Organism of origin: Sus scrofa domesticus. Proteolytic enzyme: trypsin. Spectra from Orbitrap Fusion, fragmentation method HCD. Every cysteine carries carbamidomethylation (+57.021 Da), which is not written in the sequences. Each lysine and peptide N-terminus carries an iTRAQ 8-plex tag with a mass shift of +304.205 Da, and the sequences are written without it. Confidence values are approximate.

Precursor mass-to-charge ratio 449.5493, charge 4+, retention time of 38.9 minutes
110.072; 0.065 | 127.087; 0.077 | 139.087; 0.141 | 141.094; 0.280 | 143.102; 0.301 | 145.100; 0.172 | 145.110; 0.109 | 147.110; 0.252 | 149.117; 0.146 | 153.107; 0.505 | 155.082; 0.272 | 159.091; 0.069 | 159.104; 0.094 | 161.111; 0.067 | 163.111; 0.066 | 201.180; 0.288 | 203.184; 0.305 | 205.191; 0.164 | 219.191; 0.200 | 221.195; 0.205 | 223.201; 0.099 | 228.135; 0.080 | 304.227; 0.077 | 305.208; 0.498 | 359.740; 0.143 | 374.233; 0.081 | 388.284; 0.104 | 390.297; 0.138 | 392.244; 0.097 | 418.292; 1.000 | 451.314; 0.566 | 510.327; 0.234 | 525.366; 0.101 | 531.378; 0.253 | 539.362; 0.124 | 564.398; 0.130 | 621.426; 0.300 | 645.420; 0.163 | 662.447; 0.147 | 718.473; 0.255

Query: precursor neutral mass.
Taking the proton mass 1.00728 off the m/z and then multiplying by 4 gives 1794.168 Da.

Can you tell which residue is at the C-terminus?
Residue: lysine (K).

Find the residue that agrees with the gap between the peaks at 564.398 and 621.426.
The residue mass of glycine (G) is 57.021, which matches the gap of 57.028.

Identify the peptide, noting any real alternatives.
ILNKPGLK (99%)

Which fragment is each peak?
* 359.740 = y4++
* 390.297 = a1
* 418.292 = b1
* 451.314 = y1
* 531.378 = b2
* 539.362 = b4++
* 564.398 = y2
* 621.426 = y3
* 645.420 = b3
* 718.473 = y4

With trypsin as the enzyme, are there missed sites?
There are none.

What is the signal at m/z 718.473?
The peak at m/z 718.473 comes from y4, that is, the last 4 residues (PGLK), charge 1+.

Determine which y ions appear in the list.
y1, y2, y3 and y4.

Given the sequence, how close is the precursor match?
The expected m/z is 449.5538, making the error -9.9 ppm.